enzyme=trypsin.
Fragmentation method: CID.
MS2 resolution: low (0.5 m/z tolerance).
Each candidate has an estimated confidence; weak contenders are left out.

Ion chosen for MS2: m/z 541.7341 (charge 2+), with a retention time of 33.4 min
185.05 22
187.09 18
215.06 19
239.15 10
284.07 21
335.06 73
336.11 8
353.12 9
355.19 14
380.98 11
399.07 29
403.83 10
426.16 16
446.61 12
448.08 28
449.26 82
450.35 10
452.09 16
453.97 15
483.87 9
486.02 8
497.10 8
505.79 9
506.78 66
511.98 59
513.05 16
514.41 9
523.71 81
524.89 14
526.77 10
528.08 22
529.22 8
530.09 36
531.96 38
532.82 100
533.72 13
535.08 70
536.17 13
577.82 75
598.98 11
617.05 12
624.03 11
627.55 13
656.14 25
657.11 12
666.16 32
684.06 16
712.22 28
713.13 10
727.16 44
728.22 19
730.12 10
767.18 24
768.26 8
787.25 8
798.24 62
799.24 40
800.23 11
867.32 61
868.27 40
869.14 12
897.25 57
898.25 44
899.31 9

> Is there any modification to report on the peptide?
Modifications to report: none.

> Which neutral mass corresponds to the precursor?
1081.454 Da, from (m/z − 1.00728) × 2.

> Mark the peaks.
187.09 = b2, 335.06 = y3, 399.07 = b4-H2O, 448.08 = y4, 530.09 = b5-H2O, 532.82 = prec-H2O²⁺, 535.08 = y5, 536.17 = y5 13C, 617.05 = b6-H2O, 666.16 = y6, 730.12 = b7-H2O, 767.18 = y7, 768.26 = y7 13C, 787.25 = b8-H2O

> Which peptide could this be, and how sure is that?
EGETMSLGCR [secure]

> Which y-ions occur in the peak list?
y3, y4, y5, y6 and y7.

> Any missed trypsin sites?
Missed cleavages: none.

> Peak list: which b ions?
b2.

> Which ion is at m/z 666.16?
m/z 666.16 is due to y6, that is, the last 6 residues (MSLGCR), charge 1+.